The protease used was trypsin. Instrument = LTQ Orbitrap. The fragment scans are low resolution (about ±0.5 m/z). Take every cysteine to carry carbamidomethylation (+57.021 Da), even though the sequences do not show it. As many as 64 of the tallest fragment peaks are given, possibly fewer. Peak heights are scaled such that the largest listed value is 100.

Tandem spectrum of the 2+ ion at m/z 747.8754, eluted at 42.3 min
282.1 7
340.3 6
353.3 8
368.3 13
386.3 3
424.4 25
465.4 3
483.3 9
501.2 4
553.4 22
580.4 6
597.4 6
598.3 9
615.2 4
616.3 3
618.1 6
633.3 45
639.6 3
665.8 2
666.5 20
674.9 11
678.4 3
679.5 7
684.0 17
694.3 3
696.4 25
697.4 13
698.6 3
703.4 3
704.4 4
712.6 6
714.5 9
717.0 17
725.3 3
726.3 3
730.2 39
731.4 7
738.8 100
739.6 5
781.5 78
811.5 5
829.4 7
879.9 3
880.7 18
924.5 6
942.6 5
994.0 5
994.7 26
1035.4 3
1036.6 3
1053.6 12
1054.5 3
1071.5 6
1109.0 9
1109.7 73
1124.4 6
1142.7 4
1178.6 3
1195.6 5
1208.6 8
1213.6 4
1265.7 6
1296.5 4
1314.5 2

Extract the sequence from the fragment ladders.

Precursor neutral mass is 1493.736 Da (m/z 747.8754, charge state 2+).

With water plus a proton (19.018) as the starting point, the y ladder from the C-terminus reads:
y ion 282.1: +263.1 = unidentified residues
y ion 353.3: +71.2 = A
y ion 424.4: +71.1 = A
y ion 553.4: +129.0 = E
y ion 666.5: +113.1 = L/I
y ion 781.5: +115.0 = D
y ion 880.7: +99.2 = V
y ion 994.7: +114.0 = N
y ion 1109.7: +115.0 = D
y ion 1208.6: +98.9 = V
y ion 1265.7: +57.1 = G
Subtracting the last y ion from MH+: 229.0 = a gap that may be D + N, or K/Q + T (this step gives no order)

The b-ion series, read from the N-terminus, with a start of 1.007 (one proton):
b ion 386.3: +385.3 = unidentified residues
b ion 501.2: +114.9 = D
b ion 615.2: +114.0 = N
b ion 714.5: +99.3 = V
b ion 829.4: +114.9 = D
b ion 942.6: +113.2 = L/I
b ion 1071.5: +128.9 = E
b ion 1142.7: +71.2 = A
b ion 1213.6: +70.9 = A
Difference between MH+ less water and the last b ion: 263.1 = unidentified residues

Combined: (229.0 Da)GVDNVDLEAA(263.1 Da). These steps give only the mass of each gap. Read L as L or I.

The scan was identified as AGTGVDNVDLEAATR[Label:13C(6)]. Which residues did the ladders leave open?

- AGT: calculated 229.106, observed 229.0
- TR[Label:13C(6)]: calculated 263.169, observed 263.1
Its calculated mass is 1493.742 Da, and the precursor gives 1493.736.

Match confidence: confident, 99%
Peak identities: {"y2": 282.1, "y3": 353.3, "y4": 424.4, "y5": 553.4, "y6": 666.5, "y7": 781.5, "y8": 880.7, "y9": 994.7, "y10": 1109.7, "y11": 1208.6, "y12": 1265.7, "y12^2+": 633.3, "y13^2+": 684.0, "y14^2+": 712.6, "b5": 386.3, "b6": 501.2, "b7": 615.2, "b8": 714.5, "b9": 829.4, "b10": 942.6, "b11": 1071.5, "b12": 1142.7, "b13": 1213.6, "b5-H2O": 368.3, "b6-H2O": 483.3, "b7-H2O": 597.4, "b7-NH3": 598.3, "b8-H2O": 696.4, "b9-H2O": 811.5, "b10-H2O": 924.5, "b11-H2O": 1053.6, "precursor-H2O^2+": 738.8}